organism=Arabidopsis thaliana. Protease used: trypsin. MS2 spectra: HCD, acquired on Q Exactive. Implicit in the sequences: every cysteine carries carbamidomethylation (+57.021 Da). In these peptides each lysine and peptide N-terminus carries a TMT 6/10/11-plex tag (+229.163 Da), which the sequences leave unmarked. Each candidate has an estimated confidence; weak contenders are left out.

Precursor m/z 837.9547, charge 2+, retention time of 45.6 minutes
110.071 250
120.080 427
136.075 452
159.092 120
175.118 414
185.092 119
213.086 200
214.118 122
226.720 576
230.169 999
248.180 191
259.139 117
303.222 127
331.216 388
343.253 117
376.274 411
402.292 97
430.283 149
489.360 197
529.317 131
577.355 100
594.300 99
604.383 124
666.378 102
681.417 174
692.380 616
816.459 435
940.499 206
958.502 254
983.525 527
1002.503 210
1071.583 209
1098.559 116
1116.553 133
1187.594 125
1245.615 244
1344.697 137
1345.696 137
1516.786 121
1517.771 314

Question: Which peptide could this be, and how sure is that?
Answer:
1) TVFDFYNAVLTR, probability 99%

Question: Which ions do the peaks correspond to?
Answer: 175.118 y1 | 983.525 y8 | 1098.559 y9 | 1245.615 y10 | 1344.697 y11 | 331.216 b1 | 430.283 b2 | 577.355 b3 | 692.380 b4 | 1002.503 b6 | 1116.553 b7 | 1187.594 b8 | 259.139 y2-NH3 | 303.222 a1 | 402.292 a2 | 120.080 imm. F | 136.075 imm. Y | 230.169 whole tag | 1345.696 y11+i

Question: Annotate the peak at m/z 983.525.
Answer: The peak at m/z 983.525 is the ion y8, which here means the last 8 residues (FYNAVLTR), charge 1+.

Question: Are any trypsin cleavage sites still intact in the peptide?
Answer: It has none.

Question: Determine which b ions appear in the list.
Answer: b1, b2, b3, b4, b6, b7 and b8.